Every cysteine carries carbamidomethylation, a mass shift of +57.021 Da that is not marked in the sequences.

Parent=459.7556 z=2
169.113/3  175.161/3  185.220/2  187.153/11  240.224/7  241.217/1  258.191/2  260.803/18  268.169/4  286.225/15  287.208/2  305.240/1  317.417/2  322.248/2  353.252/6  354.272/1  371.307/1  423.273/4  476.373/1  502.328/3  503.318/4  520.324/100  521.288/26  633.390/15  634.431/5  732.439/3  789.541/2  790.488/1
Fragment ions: y6 = 732.439
What it could be: {"EGVIPTFR": "tentative, 60%"}
Observed mass: 917.497 Da

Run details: Conditions of this sample: run type: standard. Fragmentation mode: HCD. These are synthetic peptides, not a digest.